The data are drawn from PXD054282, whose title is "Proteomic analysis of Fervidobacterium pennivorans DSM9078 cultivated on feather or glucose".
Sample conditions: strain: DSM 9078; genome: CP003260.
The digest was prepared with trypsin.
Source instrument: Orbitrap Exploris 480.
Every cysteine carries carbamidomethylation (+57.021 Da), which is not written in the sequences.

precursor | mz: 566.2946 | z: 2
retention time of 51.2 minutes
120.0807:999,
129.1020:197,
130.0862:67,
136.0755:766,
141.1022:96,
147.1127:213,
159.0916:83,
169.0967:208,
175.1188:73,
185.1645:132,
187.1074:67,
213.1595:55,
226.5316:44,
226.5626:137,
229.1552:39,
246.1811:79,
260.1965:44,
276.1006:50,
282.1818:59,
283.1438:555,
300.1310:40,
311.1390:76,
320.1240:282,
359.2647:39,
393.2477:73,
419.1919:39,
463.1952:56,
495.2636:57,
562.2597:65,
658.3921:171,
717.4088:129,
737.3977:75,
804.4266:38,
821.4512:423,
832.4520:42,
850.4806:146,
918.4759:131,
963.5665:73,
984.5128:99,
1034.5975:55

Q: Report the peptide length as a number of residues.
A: 9 amino acid residues.

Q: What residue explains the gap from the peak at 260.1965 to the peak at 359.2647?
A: With a residue mass of 99.0684, valine (V) matches the gap of 99.0682.

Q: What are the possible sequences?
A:
* FYYGNQVLK | almost certain

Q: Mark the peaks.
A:
- F immonium, 120.0807
- y1-H2O, 129.1020
- y1-NH3, 130.0862
- Y immonium, 136.0755
- y1, 147.1127
- internal-VL-CO, 185.1645
- internal-VL, 213.1595
- y2, 260.1965
- a2, 283.1438
- internal-GNQ, 300.1310
- b2, 311.1390
- y3, 359.2647
- internal-YGNQ, 463.1952
- y6, 658.3921
- y7-NH3, 804.4266
- y7, 821.4512
- y8, 984.5128

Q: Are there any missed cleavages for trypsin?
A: No, none.

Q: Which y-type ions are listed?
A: y1, y2, y3, y6, y7 and y8.

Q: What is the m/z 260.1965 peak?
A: Ion y2 is the peak at m/z 260.1965: the last 2 residues (LK), charge 1+.